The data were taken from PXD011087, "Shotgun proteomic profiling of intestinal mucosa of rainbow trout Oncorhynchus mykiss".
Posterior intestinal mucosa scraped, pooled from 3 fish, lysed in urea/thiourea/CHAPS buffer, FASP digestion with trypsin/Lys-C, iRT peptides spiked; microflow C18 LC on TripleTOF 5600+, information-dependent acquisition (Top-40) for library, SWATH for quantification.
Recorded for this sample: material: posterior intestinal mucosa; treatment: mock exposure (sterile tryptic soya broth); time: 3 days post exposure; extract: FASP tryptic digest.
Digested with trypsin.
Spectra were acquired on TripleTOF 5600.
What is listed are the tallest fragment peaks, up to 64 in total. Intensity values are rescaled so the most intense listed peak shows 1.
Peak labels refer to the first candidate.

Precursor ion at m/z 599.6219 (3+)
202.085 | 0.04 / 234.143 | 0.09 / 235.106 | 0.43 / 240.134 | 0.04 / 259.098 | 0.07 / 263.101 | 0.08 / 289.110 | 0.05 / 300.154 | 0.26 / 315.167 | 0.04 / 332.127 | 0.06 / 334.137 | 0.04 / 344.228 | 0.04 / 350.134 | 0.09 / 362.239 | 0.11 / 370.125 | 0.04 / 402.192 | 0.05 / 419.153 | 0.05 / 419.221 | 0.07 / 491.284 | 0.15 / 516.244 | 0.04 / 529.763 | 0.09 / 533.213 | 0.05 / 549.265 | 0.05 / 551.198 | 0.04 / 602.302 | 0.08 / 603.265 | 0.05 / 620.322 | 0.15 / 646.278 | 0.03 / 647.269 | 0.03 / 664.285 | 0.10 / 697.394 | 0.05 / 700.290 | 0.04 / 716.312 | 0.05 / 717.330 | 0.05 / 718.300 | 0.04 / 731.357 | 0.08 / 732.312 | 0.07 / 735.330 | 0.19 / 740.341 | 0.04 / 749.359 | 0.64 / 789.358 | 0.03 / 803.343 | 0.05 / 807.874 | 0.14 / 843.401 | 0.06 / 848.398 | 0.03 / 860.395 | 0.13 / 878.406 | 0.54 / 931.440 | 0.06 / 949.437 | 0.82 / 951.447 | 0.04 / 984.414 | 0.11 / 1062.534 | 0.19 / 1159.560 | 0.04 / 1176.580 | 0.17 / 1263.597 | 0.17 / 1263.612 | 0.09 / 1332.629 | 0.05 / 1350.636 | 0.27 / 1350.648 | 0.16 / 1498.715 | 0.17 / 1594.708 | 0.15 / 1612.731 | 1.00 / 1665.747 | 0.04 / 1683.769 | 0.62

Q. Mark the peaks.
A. {"y2 +SK": 234.14, "y3 +K": 362.24, "y4 +E": 491.28, "y5 +E": 620.32, "y6 +E": 749.36, "y7 +E": 878.41, "y8 +A": 949.44, "y9 +L": 1062.53, "y10 +N": 1176.58, "y11 +S": 1263.61, "y12 +S": 1350.64, "y14 +DF": 1612.73, "y15 +A": 1683.77, "b3 +LAD": 300.15, "b7": 735.33, "y3-H2O": 344.23, "y6-H2O": 731.36, "y7-H2O": 860.40, "y8-H2O": 931.44, "y10-NH3": 1159.56, "y12-H2O": 1332.63, "y13-H2O²⁺": 740.34, "y14-H2O": 1594.71, "y15-H2O": 1665.75, "b5-H2O": 516.24, "b7-H2O": 717.33, "b7-NH3": 718.30, "int. FS": 235.11, "int. DF": 263.10, "int. SNL": 315.17, "int. ADF": 334.14, "int. DFS": 350.13}

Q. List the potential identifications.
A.
* LADFSSNLAEEEEKSK, probability 99%

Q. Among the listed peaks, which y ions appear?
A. y2, y3, y4, y5, y6, y7, y8, y9, y10, y11, y12, y14 and y15.